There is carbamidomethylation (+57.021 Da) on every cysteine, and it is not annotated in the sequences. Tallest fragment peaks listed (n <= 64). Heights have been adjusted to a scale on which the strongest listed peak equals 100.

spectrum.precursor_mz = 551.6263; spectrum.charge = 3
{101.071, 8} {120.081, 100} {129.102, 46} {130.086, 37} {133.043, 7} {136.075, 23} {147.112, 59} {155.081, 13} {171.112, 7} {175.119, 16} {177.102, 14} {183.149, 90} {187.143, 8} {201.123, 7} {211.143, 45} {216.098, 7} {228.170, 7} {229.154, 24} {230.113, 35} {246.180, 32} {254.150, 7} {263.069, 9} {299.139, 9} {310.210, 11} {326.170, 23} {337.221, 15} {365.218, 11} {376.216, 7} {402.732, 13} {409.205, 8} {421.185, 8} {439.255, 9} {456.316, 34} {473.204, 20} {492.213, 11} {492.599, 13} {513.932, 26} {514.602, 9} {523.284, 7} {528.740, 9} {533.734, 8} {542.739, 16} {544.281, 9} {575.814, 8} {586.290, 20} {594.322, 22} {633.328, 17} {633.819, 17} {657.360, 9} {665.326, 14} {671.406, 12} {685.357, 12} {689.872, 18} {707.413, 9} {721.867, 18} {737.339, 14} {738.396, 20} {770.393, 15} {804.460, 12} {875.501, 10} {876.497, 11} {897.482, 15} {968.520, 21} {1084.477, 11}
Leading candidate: none found
Precursor neutral mass: 1651.857 Da

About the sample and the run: The study covers Mycobacterium tuberculosis and Homo sapiens. Recorded for this sample: extract: FASP tryptic digest. Peptides were generated by digestion with trypsin. Setup: Q Exactive, HCD.